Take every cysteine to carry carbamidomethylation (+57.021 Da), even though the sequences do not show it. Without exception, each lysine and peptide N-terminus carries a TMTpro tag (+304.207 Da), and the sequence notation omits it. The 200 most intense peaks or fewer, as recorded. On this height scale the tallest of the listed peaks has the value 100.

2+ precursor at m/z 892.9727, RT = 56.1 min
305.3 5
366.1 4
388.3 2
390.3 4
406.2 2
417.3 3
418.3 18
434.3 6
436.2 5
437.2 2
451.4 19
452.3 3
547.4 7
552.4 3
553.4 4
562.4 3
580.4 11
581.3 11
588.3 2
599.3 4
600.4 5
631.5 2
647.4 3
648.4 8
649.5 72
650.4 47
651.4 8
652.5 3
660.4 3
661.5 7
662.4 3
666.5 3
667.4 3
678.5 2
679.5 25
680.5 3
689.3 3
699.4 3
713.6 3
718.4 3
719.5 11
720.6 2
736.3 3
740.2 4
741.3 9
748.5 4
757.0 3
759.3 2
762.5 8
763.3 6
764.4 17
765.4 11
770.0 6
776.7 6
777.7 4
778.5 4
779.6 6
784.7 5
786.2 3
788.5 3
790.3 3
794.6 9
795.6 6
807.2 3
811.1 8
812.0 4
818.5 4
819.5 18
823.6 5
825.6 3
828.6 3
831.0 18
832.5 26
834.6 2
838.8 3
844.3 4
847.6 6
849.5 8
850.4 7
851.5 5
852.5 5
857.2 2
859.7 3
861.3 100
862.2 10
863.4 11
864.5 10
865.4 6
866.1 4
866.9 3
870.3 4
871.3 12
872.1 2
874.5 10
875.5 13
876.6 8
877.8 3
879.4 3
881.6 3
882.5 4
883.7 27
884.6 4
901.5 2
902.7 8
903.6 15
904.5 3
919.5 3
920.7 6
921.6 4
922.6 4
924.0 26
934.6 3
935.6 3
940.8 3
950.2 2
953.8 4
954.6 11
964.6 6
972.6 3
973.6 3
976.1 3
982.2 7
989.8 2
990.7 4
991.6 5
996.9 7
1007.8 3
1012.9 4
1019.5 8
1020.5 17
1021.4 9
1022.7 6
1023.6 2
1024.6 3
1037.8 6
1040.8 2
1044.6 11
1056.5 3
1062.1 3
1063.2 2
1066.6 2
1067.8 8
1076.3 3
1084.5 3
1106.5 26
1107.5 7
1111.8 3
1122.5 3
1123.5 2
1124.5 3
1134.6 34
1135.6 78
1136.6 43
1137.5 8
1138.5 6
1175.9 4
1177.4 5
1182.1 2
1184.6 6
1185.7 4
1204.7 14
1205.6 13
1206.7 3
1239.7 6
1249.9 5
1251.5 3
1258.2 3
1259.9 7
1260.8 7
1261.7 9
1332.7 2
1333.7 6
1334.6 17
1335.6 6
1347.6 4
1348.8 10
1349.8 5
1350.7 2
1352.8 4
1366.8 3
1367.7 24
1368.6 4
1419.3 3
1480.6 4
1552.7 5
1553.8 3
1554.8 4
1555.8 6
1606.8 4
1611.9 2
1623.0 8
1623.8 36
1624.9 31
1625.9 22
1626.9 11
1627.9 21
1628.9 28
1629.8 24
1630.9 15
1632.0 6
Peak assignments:
* 390.3 = a1
* 418.3 = b1
* 434.3 = y1-NH3
* 451.4 = y1
* 452.3 = y1 isotope
* 553.4 = a2
* 562.4 = y2-H2O
* 580.4 = y2
* 661.5 = y3-H2O
* 679.5 = y3
* 680.5 = y3 isotope
* 741.3 = b3
* 794.6 = y4
* 795.6 = y4 isotope
* 881.6 = y5
* 1044.6 = y6
* 1106.5 = b6
* 1107.5 = b6 isotope
* 1204.7 = y7
* 1205.6 = b7
* 1206.7 = b7 isotope
* 1334.6 = b8
* 1335.6 = b8 isotope
* 1367.7 = y8
* 1368.6 = y8 isotope
Match: LYCYSDVEK - 0.99
Mods: only the fixed ones; Elemental formula: C68[13C]14H127N13[15N]4O24S; Theoretical neutral mass: 1783.9312 Da; Mass error: -0.2 ppm; Matched intensity: 15%; Bond coverage: 8 of 8; Protein: Hemopexin (HPX, P02790); Position in protein: 433-441; Measured neutral mass: 1783.931 Da; Termini: one end was not made by the enzyme; Residues the ladder does not order: none

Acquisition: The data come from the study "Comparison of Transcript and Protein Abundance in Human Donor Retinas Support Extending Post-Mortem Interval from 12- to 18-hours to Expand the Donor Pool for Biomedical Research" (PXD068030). The sample was prepared from Homo sapiens. Recorded for this sample: material: retina (macular punch inferior to fovea); mixed in multiplex: post-mortem interval 12 h and 18 h, 7 donors; fraction: high pH fraction 29% acetonitrile. The proteins had been digested by trypsin. Instrument used: Orbitrap Eclipse. Fragmentation used: CID. MS2 resolution: low (0.5 m/z tolerance).